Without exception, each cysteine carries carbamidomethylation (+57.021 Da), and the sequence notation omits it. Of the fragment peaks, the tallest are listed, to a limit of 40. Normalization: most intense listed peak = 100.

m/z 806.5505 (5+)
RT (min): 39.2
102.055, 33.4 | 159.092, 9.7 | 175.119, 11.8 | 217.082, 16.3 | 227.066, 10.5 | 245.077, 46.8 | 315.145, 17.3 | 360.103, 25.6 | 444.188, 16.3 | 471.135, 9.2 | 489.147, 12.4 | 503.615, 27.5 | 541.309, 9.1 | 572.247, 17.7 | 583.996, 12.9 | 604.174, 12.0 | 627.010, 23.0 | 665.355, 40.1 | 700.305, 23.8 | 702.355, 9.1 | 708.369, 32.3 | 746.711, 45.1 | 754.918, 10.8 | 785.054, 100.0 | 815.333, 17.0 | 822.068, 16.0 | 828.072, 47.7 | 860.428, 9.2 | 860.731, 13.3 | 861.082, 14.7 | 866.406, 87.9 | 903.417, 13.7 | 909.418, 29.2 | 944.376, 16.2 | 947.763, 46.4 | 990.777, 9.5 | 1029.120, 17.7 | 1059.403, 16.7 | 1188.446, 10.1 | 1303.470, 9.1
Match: WQEQQDEDEDEDEDDEDEQIPSHPPRRPSHGKR - 0.99
PTMs: none | Chemical formula: C164H242N52O68 | Theoretical neutral mass: 4027.7077 Da | Error: +2.1 ppm | Matched intensity: 90% | Cleavages seen: 20 of 32
Peak labels:
mz,ion
102.055,imm(E)
159.092,imm(W)
175.119,y1
217.082,internal DE-CO
227.066,internal DE-H2O
245.077,internal DE
315.145,b2
360.103,internal DED
444.188,b3
489.147,internal DEDE
503.615,y13³⁺
541.309,y14³⁺
572.247,b4
583.996,y15³⁺
627.010,y16³⁺
665.355,y17³⁺
700.305,b5
708.369,y18³⁺
746.711,y19³⁺
754.918,y13²⁺
785.054,y20³⁺
815.333,b6
828.072,y21³⁺
866.406,y22³⁺
909.418,y23³⁺
944.376,b7
947.763,y24³⁺
990.777,y25³⁺
1029.120,y26³⁺
1059.403,b8
1188.446,b9
1303.470,b10

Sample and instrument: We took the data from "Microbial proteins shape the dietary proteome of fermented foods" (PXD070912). Sample conditions: material: tempeh; extract: SDS lysate, S-Trap tryptic peptides. Digested with trypsin. MS instrument: Orbitrap Exploris 480 | fragmentation: HCD.